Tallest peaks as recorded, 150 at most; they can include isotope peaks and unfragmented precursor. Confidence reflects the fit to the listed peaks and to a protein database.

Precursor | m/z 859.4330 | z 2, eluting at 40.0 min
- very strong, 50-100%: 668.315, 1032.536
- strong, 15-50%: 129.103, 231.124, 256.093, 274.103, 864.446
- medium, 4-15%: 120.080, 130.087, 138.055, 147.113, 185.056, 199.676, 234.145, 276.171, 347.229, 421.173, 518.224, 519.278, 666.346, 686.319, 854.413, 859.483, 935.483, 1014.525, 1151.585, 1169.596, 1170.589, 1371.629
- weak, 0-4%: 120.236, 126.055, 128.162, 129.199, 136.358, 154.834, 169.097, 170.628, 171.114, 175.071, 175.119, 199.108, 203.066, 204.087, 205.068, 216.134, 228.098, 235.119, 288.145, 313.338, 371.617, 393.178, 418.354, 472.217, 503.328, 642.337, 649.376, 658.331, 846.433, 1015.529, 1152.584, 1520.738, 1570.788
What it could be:
  DSAFKHPAPTFGDLSK: 0.99
Modified residues: none
Elemental formula: C78H116N20O24
Explained intensity: 80%
Bonds covered: 12 of 15
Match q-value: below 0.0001
Order not fixed by the main ion series: D1-S2, P9-T10, G12-D13
Fragment matches:
- imm(F), 120.080
- y1-H2O, 129.103
- y1-NH3, 130.087
- y1, 147.113
- internal PA, 169.097
- internal PT-CO, 171.114
- a2, 175.071
- b2-H2O, 185.056
- internal PT, 199.108
- b2, 203.066
- y2-H2O, 216.134
- y2, 234.145
- internal HP, 235.119
- b3-H2O, 256.093
- b3, 274.103
- internal FK, 276.171
- y3, 347.229
- a4, 393.178
- b4, 421.173
- internal PTFGD, 518.224
- y5, 519.278
- a6, 658.331
- y6, 666.346
- b6-H2O, 668.315
- b6, 686.319
- y8-H2O, 846.433
- b8, 854.413
- y8, 864.446
- y9, 935.483
- y10-H2O, 1014.525
- y10-H2O isotope, 1015.529
- y10, 1032.536
- y11-H2O, 1151.585
- y11-H2O isotope, 1152.584
- y11, 1169.596
- b13, 1371.629

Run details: The sample material stems from Schistosoma mansoni. Sample details: material: esophageal fragment; time: adult, 45 days after mouse infection. The digest was prepared with trypsin.